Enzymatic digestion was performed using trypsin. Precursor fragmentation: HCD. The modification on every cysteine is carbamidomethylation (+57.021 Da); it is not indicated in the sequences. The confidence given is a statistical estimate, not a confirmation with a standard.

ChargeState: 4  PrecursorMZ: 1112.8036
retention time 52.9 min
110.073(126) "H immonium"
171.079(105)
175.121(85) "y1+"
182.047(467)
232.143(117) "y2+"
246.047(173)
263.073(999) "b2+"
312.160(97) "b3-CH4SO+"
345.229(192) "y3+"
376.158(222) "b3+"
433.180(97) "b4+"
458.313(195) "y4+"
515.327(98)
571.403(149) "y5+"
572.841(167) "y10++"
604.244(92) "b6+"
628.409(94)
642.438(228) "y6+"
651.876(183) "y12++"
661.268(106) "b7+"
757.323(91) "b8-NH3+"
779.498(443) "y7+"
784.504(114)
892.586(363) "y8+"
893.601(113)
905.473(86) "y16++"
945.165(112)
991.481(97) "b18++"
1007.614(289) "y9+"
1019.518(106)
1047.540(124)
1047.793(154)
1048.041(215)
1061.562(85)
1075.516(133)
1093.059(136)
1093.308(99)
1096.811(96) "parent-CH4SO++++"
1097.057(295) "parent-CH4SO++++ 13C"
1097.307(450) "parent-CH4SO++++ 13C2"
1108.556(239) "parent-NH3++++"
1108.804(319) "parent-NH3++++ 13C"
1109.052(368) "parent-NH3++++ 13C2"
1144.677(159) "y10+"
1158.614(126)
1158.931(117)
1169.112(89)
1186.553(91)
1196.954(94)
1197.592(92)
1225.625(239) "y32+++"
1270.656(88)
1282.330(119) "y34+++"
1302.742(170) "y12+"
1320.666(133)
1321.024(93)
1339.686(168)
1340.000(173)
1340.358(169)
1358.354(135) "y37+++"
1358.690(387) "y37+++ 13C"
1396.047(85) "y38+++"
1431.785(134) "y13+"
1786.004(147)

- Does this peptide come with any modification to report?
  Yes, as follows: oxidation on M2.

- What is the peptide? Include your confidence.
  1. DM[Oxidation]LGGNGISDEYHVIRHAMNLEAVNTYEGTHDIHALILGR [firm]

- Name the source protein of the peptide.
  Glutaryl-CoA dehydrogenase, mitochondrial (GCDH, Q92947), residues 387 to 426.

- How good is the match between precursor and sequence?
  The theoretical value, m/z 1112.7932, yields a relative error of +9.3 ppm.

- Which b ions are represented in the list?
  b2, b3, b4, b6, b7 and b18.

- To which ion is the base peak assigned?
  The ion at m/z 263.073 is b2+, corresponding to the first 2 residues (DM), charge 1+.